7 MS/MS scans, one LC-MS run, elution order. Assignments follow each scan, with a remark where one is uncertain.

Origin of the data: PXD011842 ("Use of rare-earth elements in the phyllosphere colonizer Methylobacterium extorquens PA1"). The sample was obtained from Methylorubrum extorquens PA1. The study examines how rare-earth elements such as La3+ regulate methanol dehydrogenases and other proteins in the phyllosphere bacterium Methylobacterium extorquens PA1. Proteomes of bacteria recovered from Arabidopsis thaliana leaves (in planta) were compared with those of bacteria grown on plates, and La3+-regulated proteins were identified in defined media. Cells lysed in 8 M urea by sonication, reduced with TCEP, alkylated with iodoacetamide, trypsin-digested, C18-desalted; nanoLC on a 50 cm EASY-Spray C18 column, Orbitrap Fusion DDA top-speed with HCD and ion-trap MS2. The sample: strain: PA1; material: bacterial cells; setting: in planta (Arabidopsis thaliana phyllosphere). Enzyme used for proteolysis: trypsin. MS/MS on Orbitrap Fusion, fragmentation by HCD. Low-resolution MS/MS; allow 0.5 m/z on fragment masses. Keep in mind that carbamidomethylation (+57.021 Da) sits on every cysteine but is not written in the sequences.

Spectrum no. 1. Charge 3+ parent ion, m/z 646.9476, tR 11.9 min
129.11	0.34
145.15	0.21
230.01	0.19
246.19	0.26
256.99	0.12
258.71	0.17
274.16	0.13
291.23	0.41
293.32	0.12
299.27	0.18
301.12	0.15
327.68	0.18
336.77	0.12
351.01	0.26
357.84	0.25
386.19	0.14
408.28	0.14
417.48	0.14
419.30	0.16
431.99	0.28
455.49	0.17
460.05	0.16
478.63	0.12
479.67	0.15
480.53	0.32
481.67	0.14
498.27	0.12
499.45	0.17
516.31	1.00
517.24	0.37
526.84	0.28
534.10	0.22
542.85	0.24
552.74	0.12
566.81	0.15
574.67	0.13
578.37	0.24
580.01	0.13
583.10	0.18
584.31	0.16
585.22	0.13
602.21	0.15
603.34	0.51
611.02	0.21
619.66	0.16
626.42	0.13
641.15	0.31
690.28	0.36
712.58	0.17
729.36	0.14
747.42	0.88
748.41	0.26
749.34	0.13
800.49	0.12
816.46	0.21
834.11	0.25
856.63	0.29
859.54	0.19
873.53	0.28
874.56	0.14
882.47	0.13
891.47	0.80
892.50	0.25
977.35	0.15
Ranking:
* SGTAN(deam)STGANDAGSGSSPGASGK 85%
* SGTANSTGAN(deam)DAGSGSSPGASGK 10%
Localization is not certain.
Peaks accounted for (best match):
129.11	0.34 [y1-H2O]
145.15	0.21 [b2]
230.01	0.19 [?]
246.19	0.26 [b3]
256.99	0.12 [?]
258.71	0.17 [y6²⁺]
274.16	0.13 [y3-NH3]
291.23	0.41 [y3]
293.32	0.12 [?]
299.27	0.18 [?]
301.12	0.15 [?]
327.68	0.18 [?]
336.77	0.12 [?]
351.01	0.26 [?]
357.84	0.25 [?]
386.19	0.14 [?]
408.28	0.14 [?]
417.48	0.14 [?]
419.30	0.16 [y5]
431.99	0.28 [?]
455.49	0.17 [?]
460.05	0.16 [?]
478.63	0.12 [?]
479.67	0.15 [?]
480.53	0.32 [b11-H2O²⁺]
481.67	0.14 [?]
498.27	0.12 [y6-H2O]
499.45	0.17 [?]
516.31	1.00 [y6]
517.24	0.37 [y6 M+1]
526.84	0.28 [?]
534.10	0.22 [?]
542.85	0.24 [?]
552.74	0.12 [?]
566.81	0.15 [?]
574.67	0.13 [?]
578.37	0.24 [?]
580.01	0.13 [?]
583.10	0.18 [?]
584.31	0.16 [?]
585.22	0.13 [?]
602.21	0.15 [?]
603.34	0.51 [y7]
611.02	0.21 [?]
619.66	0.16 [?]
626.42	0.13 [?]
641.15	0.31 [p-H2O³⁺]
690.28	0.36 [y8]
712.58	0.17 [b17²⁺]
729.36	0.14 [y9-H2O]
747.42	0.88 [y9]
748.41	0.26 [?]
749.34	0.13 [?]
800.49	0.12 [?]
816.46	0.21 [?]
834.11	0.25 [?]
856.63	0.29 [?]
859.54	0.19 [b21-H2O²⁺]
873.53	0.28 [?]
874.56	0.14 [?]
882.47	0.13 [?]
891.47	0.80 [y11]
892.50	0.25 [y11 M+1]
977.35	0.15 [b11]

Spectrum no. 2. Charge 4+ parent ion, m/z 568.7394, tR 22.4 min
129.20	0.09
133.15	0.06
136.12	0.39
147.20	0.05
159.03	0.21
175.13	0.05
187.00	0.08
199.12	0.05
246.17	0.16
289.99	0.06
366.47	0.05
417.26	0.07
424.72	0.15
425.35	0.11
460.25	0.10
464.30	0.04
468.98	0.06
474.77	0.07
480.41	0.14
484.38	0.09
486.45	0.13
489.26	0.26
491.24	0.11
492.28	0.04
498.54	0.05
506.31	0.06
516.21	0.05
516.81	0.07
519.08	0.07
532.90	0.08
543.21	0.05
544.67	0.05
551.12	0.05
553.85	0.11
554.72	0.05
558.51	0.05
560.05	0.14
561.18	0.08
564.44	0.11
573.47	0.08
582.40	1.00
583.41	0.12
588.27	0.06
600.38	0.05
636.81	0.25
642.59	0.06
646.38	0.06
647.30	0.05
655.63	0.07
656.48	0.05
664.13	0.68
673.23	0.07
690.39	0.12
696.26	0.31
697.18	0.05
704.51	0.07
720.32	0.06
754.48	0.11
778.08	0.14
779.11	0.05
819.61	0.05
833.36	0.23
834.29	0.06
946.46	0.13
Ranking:
* DACENKDIYGEEGQGN(deam)CRR 90%
* DACENKDIYGEEGQ(deam)GNCRR 5%
Localization is not certain.
Peaks accounted for (best match):
129.20	0.09 [?]
133.15	0.06 [?]
136.12	0.39 [immonium Y]
147.20	0.05 [?]
159.03	0.21 [a2]
175.13	0.05 [y1]
187.00	0.08 [b2]
199.12	0.05 [?]
246.17	0.16 [y3²⁺]
289.99	0.06 [?]
366.47	0.05 [?]
417.26	0.07 [?]
424.72	0.15 [y7²⁺]
425.35	0.11 [?]
460.25	0.10 [?]
464.30	0.04 [?]
468.98	0.06 [?]
474.77	0.07 [?]
480.41	0.14 [?]
484.38	0.09 [?]
486.45	0.13 [?]
489.26	0.26 [y8²⁺]
491.24	0.11 [y3]
492.28	0.04 [y3 M+1]
498.54	0.05 [?]
506.31	0.06 [?]
516.21	0.05 [?]
516.81	0.07 [?]
519.08	0.07 [?]
532.90	0.08 [?]
543.21	0.05 [?]
544.67	0.05 [?]
551.12	0.05 [?]
553.85	0.11 [y9²⁺]
554.72	0.05 [?]
558.51	0.05 [?]
560.05	0.14 [?]
561.18	0.08 [?]
564.44	0.11 [p-H2O⁴⁺]
573.47	0.08 [y10-H2O²⁺]
582.40	1.00 [y10²⁺]
583.41	0.12 [?]
588.27	0.06 [y4-H2O]
600.38	0.05 [?]
636.81	0.25 [?]
642.59	0.06 [?]
646.38	0.06 [?]
647.30	0.05 [?]
655.63	0.07 [?]
656.48	0.05 [?]
664.13	0.68 [y11²⁺]
673.23	0.07 [?]
690.39	0.12 [?]
696.26	0.31 [y17³⁺]
697.18	0.05 [?]
704.51	0.07 [?]
720.32	0.06 [y12²⁺]
754.48	0.11 [?]
778.08	0.14 [y13²⁺]
779.11	0.05 [?]
819.61	0.05 [?]
833.36	0.23 [b7]
834.29	0.06 [b7 M+1]
946.46	0.13 [b8]

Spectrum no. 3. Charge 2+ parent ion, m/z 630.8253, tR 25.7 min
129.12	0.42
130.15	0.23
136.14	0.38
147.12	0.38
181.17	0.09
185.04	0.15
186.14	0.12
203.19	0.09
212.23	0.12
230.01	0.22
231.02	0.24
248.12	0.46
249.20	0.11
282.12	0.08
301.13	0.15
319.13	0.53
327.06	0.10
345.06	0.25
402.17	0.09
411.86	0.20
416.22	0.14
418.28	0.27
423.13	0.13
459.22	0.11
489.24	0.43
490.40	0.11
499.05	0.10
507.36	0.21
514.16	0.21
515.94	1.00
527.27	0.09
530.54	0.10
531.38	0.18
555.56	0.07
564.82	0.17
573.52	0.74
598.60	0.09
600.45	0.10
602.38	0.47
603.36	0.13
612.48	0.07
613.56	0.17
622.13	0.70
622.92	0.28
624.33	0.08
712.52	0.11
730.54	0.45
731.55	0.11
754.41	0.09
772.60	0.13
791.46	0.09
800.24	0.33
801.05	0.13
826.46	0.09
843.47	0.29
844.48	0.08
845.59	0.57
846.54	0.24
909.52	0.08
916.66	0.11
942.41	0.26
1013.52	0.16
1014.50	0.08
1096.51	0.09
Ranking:
* DDNADKLAVATK 99%
Peaks accounted for:
129.12	0.42 [y1-H2O]
130.15	0.23 [?]
136.14	0.38 [?]
147.12	0.38 [y1]
181.17	0.09 [?]
185.04	0.15 [?]
186.14	0.12 [?]
203.19	0.09 [?]
212.23	0.12 [?]
230.01	0.22 [?]
231.02	0.24 [b2]
248.12	0.46 [y2]
249.20	0.11 [?]
282.12	0.08 [?]
301.13	0.15 [y3-H2O]
319.13	0.53 [y3]
327.06	0.10 [b3-H2O]
345.06	0.25 [b3]
402.17	0.09 [?]
411.86	0.20 [?]
416.22	0.14 [b4]
418.28	0.27 [y4]
423.13	0.13 [?]
459.22	0.11 [?]
489.24	0.43 [y5]
490.40	0.11 [y5 M+1]
499.05	0.10 [?]
507.36	0.21 [?]
514.16	0.21 [b5-NH3]
515.94	1.00 [y10²⁺]
527.27	0.09 [?]
530.54	0.10 [?]
531.38	0.18 [?]
555.56	0.07 [?]
564.82	0.17 [?]
573.52	0.74 [y11²⁺]
598.60	0.09 [?]
600.45	0.10 [?]
602.38	0.47 [y6]
603.36	0.13 [y6 M+1]
612.48	0.07 [?]
613.56	0.17 [?]
622.13	0.70 [p-H2O²⁺]
622.92	0.28 [?]
624.33	0.08 [?]
712.52	0.11 [?]
730.54	0.45 [y7]
731.55	0.11 [y7 M+1]
754.41	0.09 [?]
772.60	0.13 [?]
791.46	0.09 [?]
800.24	0.33 [?]
801.05	0.13 [?]
826.46	0.09 [?]
843.47	0.29 [b8]
844.48	0.08 [b8 M+1]
845.59	0.57 [y8]
846.54	0.24 [y8 M+1]
909.52	0.08 [?]
916.66	0.11 [y9]
942.41	0.26 [b9]
1013.52	0.16 [b10 or y10-NH3]
1014.50	0.08 [?]
1096.51	0.09 [b11-H2O]

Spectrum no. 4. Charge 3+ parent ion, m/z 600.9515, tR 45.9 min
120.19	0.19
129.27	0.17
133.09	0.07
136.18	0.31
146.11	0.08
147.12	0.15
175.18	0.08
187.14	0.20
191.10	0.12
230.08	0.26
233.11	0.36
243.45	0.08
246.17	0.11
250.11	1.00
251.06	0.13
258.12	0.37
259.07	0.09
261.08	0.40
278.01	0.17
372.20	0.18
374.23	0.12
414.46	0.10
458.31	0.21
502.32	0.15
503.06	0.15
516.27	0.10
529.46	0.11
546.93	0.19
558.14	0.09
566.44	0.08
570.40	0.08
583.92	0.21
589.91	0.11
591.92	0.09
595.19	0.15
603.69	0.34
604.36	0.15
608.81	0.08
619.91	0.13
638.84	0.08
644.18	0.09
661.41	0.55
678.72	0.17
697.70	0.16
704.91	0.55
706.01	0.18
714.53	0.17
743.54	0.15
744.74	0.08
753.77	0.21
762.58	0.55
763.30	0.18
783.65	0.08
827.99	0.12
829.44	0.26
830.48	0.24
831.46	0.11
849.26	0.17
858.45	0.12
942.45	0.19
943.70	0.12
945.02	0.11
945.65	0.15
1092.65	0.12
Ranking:
* NYDSN(deam)NFSDLKQINK 65%
* NYDSNN(deam)FSDLKQINK 35%
Localization is not certain.
Peaks accounted for (best match):
120.19	0.19 [immonium F]
129.27	0.17 [?]
133.09	0.07 [?]
136.18	0.31 [immonium Y]
146.11	0.08 [?]
147.12	0.15 [y1]
175.18	0.08 [?]
187.14	0.20 [?]
191.10	0.12 [?]
230.08	0.26 [?]
233.11	0.36 [?]
243.45	0.08 [?]
246.17	0.11 [?]
250.11	1.00 [a2]
251.06	0.13 [?]
258.12	0.37 [?]
259.07	0.09 [?]
261.08	0.40 [y2]
278.01	0.17 [b2]
372.20	0.18 [y6²⁺]
374.23	0.12 [y3]
414.46	0.10 [?]
458.31	0.21 [?]
502.32	0.15 [y4]
503.06	0.15 [?]
516.27	0.10 [?]
529.46	0.11 [?]
546.93	0.19 [y9²⁺]
558.14	0.09 [?]
566.44	0.08 [?]
570.40	0.08 [?]
583.92	0.21 [?]
589.91	0.11 [?]
591.92	0.09 [?]
595.19	0.15 [?]
603.69	0.34 [y10²⁺]
604.36	0.15 [?]
608.81	0.08 [?]
619.91	0.13 [?]
638.84	0.08 [?]
644.18	0.09 [?]
661.41	0.55 [y11²⁺]
678.72	0.17 [?]
697.70	0.16 [?]
704.91	0.55 [y12²⁺]
706.01	0.18 [?]
714.53	0.17 [b12²⁺]
743.54	0.15 [y6]
744.74	0.08 [?]
753.77	0.21 [?]
762.58	0.55 [y13²⁺]
763.30	0.18 [?]
783.65	0.08 [?]
827.99	0.12 [b14²⁺]
829.44	0.26 [?]
830.48	0.24 [?]
831.46	0.11 [?]
849.26	0.17 [?]
858.45	0.12 [y7]
942.45	0.19 [?]
943.70	0.12 [?]
945.02	0.11 [?]
945.65	0.15 [y8]
1092.65	0.12 [y9]

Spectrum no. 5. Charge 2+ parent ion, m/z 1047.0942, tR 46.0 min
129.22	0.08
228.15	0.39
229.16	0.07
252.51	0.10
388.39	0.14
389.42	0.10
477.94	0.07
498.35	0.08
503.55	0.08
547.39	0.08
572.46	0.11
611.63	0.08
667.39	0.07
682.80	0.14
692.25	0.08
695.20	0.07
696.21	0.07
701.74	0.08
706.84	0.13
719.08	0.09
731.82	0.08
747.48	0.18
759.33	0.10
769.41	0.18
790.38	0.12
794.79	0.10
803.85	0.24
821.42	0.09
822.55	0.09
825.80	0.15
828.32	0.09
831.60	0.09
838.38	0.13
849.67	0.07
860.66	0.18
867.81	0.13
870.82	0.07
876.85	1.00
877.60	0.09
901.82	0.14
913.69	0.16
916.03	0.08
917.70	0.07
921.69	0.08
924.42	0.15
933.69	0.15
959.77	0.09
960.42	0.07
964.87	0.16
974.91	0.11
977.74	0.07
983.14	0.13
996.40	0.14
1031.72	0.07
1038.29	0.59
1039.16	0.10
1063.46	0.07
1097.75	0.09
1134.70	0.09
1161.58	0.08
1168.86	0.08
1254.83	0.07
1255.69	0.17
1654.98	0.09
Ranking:
* LNLPTALDSAHQSKLDKLK at M+1 85%
* LNLPTALDSAHQ(deam)SKLDKLK 15%
Either deamidation, or the instrument picked a heavier isotope.
Peaks accounted for (best match):
129.22	0.08 [y1-H2O]
228.15	0.39 [b2]
229.16	0.07 [?]
252.51	0.10 [?]
388.39	0.14 [y3]
389.42	0.10 [?]
477.94	0.07 [?]
498.35	0.08 [?]
503.55	0.08 [?]
547.39	0.08 [?]
572.46	0.11 [?]
611.63	0.08 [?]
667.39	0.07 [?]
682.80	0.14 [?]
692.25	0.08 [?]
695.20	0.07 [?]
696.21	0.07 [?]
701.74	0.08 [?]
706.84	0.13 [?]
719.08	0.09 [?]
731.82	0.08 [?]
747.48	0.18 [?]
759.33	0.10 [?]
769.41	0.18 [?]
790.38	0.12 [?]
794.79	0.10 [?]
803.85	0.24 [?]
821.42	0.09 [b8-NH3]
822.55	0.09 [?]
825.80	0.15 [?]
828.32	0.09 [y15²⁺]
831.60	0.09 [y7]
838.38	0.13 [b8]
849.67	0.07 [?]
860.66	0.18 [?]
867.81	0.13 [?]
870.82	0.07 [?]
876.85	1.00 [y16²⁺]
877.60	0.09 [?]
901.82	0.14 [?]
913.69	0.16 [?]
916.03	0.08 [?]
917.70	0.07 [?]
921.69	0.08 [?]
924.42	0.15 [?]
933.69	0.15 [?]
959.77	0.09 [y8]
960.42	0.07 [?]
964.87	0.16 [?]
974.91	0.11 [?]
977.74	0.07 [?]
983.14	0.13 [?]
996.40	0.14 [b10]
1031.72	0.07 [?]
1038.29	0.59 [?]
1039.16	0.10 [?]
1063.46	0.07 [?]
1097.75	0.09 [?]
1134.70	0.09 [?]
1161.58	0.08 [?]
1168.86	0.08 [?]
1254.83	0.07 [y11]
1255.69	0.17 [?]
1654.98	0.09 [y15]

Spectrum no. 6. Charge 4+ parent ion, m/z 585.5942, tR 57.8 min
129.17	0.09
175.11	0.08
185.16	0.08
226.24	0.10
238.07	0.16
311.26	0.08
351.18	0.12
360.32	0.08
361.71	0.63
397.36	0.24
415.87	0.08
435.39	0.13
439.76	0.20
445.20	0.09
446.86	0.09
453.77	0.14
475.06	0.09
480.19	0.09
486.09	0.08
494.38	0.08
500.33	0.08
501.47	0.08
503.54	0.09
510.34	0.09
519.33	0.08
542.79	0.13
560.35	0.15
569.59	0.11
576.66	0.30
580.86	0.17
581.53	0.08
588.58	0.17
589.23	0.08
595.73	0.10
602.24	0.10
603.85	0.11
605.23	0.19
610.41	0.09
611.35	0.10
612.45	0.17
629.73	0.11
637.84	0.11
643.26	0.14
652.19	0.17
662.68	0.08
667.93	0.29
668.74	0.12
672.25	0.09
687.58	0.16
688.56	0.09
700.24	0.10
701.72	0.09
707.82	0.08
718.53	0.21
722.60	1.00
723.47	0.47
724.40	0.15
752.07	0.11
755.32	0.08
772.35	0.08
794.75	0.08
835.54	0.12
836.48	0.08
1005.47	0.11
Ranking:
* (carb)-GHIAKQDIVITTALIPGRPAPK 85%
Peaks accounted for:
129.17	0.09 [y1-H2O]
175.11	0.08 [?]
185.16	0.08 [?]
226.24	0.10 [y2-H2O]
238.07	0.16 [b2]
311.26	0.08 [?]
351.18	0.12 [b3]
360.32	0.08 [?]
361.71	0.63 [y7²⁺]
397.36	0.24 [b7²⁺]
415.87	0.08 [?]
435.39	0.13 [?]
439.76	0.20 [?]
445.20	0.09 [?]
446.86	0.09 [?]
453.77	0.14 [b8²⁺]
475.06	0.09 [y9²⁺]
480.19	0.09 [?]
486.09	0.08 [?]
494.38	0.08 [?]
500.33	0.08 [?]
501.47	0.08 [?]
503.54	0.09 [b9²⁺]
510.34	0.09 [?]
519.33	0.08 [?]
542.79	0.13 [?]
560.35	0.15 [?]
569.59	0.11 [?]
576.66	0.30 [?]
580.86	0.17 [?]
581.53	0.08 [?]
588.58	0.17 [?]
589.23	0.08 [?]
595.73	0.10 [?]
602.24	0.10 [?]
603.85	0.11 [?]
605.23	0.19 [?]
610.41	0.09 [b11²⁺]
611.35	0.10 [y12²⁺]
612.45	0.17 [?]
629.73	0.11 [?]
637.84	0.11 [?]
643.26	0.14 [?]
652.19	0.17 [?]
662.68	0.08 [?]
667.93	0.29 [y13²⁺]
668.74	0.12 [?]
672.25	0.09 [?]
687.58	0.16 [b13-H2O²⁺]
688.56	0.09 [?]
700.24	0.10 [?]
701.72	0.09 [y20³⁺]
707.82	0.08 [?]
718.53	0.21 [?]
722.60	1.00 [y7]
723.47	0.47 [y7 M+1]
724.40	0.15 [?]
752.07	0.11 [?]
755.32	0.08 [?]
772.35	0.08 [?]
794.75	0.08 [?]
835.54	0.12 [y8]
836.48	0.08 [y8 M+1]
1005.47	0.11 [b9]

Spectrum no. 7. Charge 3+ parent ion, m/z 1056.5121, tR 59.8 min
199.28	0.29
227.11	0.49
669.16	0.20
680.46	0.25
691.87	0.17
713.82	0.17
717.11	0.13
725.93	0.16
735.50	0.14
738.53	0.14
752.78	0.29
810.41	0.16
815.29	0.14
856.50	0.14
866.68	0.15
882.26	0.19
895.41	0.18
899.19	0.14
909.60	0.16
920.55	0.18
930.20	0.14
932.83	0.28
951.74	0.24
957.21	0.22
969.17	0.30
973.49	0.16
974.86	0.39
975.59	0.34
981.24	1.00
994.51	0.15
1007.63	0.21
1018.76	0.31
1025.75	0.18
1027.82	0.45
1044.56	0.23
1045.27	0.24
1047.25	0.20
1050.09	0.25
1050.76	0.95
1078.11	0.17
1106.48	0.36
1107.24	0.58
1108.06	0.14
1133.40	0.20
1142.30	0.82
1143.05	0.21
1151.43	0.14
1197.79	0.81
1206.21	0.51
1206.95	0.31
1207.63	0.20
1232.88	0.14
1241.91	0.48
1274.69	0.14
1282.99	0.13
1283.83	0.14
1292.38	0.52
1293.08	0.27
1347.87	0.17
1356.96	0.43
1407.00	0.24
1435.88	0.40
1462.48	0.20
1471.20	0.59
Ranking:
* LLAGTQTAQAGTSQGYDHTRDEGGFWASLK at M+1 85%
Peaks accounted for:
199.28	0.29 [a2]
227.11	0.49 [b2]
669.16	0.20 [?]
680.46	0.25 [?]
691.87	0.17 [?]
713.82	0.17 [?]
717.11	0.13 [?]
725.93	0.16 [?]
735.50	0.14 [?]
738.53	0.14 [?]
752.78	0.29 [?]
810.41	0.16 [?]
815.29	0.14 [?]
856.50	0.14 [?]
866.68	0.15 [?]
882.26	0.19 [?]
895.41	0.18 [?]
899.19	0.14 [?]
909.60	0.16 [?]
920.55	0.18 [?]
930.20	0.14 [?]
932.83	0.28 [?]
951.74	0.24 [b19²⁺]
957.21	0.22 [y27³⁺]
969.17	0.30 [?]
973.49	0.16 [?]
974.86	0.39 [?]
975.59	0.34 [?]
981.24	1.00 [y28³⁺]
994.51	0.15 [y9]
1007.63	0.21 [b29³⁺]
1018.76	0.31 [y29³⁺]
1025.75	0.18 [?]
1027.82	0.45 [y18²⁺]
1044.56	0.23 [?]
1045.27	0.24 [?]
1047.25	0.20 [?]
1050.09	0.25 [?]
1050.76	0.95 [?]
1078.11	0.17 [y19²⁺ or b21-H2O²⁺]
1106.48	0.36 [y20²⁺]
1107.24	0.58 [?]
1108.06	0.14 [?]
1133.40	0.20 [?]
1142.30	0.82 [y21²⁺]
1143.05	0.21 [?]
1151.43	0.14 [b22²⁺]
1197.79	0.81 [?]
1206.21	0.51 [y22²⁺]
1206.95	0.31 [?]
1207.63	0.20 [?]
1232.88	0.14 [?]
1241.91	0.48 [y23²⁺]
1274.69	0.14 [?]
1282.99	0.13 [?]
1283.83	0.14 [?]
1292.38	0.52 [y24²⁺]
1293.08	0.27 [?]
1347.87	0.17 [?]
1356.96	0.43 [?]
1407.00	0.24 [y26²⁺]
1435.88	0.40 [?]
1462.48	0.20 [?]
1471.20	0.59 [?]